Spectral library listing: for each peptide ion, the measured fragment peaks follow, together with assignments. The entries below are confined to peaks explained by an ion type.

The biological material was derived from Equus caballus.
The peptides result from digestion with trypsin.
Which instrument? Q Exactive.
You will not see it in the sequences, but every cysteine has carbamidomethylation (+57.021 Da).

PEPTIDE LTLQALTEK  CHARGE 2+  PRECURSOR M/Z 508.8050
187.1443;1.00 <a2>
197.1287;0.46 <b2-H2O>
377.2033;0.46 <y3>
561.3248;0.42 <y5>
215.1393;0.40 <b2>
313.1872;0.32 <internal-LQA>
147.1129;0.29 <y1>
802.4668;0.29 <y7>
689.3830;0.27 <y6>
242.1500;0.26 <internal-LQ>
672.3564;0.24 <y6-NH3>
101.0715;0.21 <Imm-Q>
129.1026;0.19 <y1-H2O>
490.2875;0.17 <y4>
276.1558;0.17 <y2>
258.1451;0.17 <y2-H2O>
903.5159;0.14 <y8>
130.0865;0.13 <y1-NH3>
414.2354;0.11 <internal-TLQA>
185.1284;0.10 <internal-AL>
200.1032;0.08 <internal-QA>
343.1971;0.08 <internal-TLQ>
268.1662;0.08 <internal-ALT-H2O>
671.3734;0.07 <y6-H2O>
286.1758;0.07 <internal-ALT>
231.0977;0.07 <internal-TE>
310.2123;0.06 <b3-H2O>
213.0872;0.04 <internal-TE-H2O>
102.0554;0.04 <Imm-E>
157.1337;0.04 <internal-AL-CO>
325.1874;0.04 <internal-TLQ-H2O>
543.3143;0.04 <y5-H2O>
172.1082;0.03 <internal-QA-CO>
359.1923;0.03 <y3-H2O>
203.1028;0.03 <internal-TE-CO>
How sure: high